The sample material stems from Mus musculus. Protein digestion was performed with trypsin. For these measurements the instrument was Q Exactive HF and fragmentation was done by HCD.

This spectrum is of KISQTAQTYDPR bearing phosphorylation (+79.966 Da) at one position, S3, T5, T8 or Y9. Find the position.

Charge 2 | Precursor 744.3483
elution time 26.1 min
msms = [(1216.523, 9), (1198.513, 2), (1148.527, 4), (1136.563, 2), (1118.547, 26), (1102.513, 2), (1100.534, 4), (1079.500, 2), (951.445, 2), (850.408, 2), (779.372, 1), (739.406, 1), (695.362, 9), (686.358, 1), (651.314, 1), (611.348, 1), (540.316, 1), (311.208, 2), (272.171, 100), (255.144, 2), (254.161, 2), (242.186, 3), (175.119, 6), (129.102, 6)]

The modification is on S3: KIS[Phospho]QTAQTYDPR. The observation of y8 at 951.445 and y9 at 1079.500 is consistent with S3 and inconsistent with T5. For y7 at 850.408, y8 at 951.445 and y9 at 1079.500, S3 gives a match and placement on T8 gives none. For y7 at 850.408, y8 at 951.445 and y9 at 1079.500, S3 gives a match and placement on Y9 gives none.

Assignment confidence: 0.99
Ions assigned: y1 (175.12), y2 (272.17), y5 (651.31), y6 (779.37), y7 (850.41), y8 (951.45), y9 (1079.50), b2 (242.19), b10 (1216.52), y2-18 (254.16), y2-17 (255.14), y10-98 (1148.53), b3-98 (311.21), b5-98 (540.32), b6-98 (611.35), b7-98 (739.41), b10-98 (1118.55), b10-18 (1198.51), precursor-98(2+) (695.36)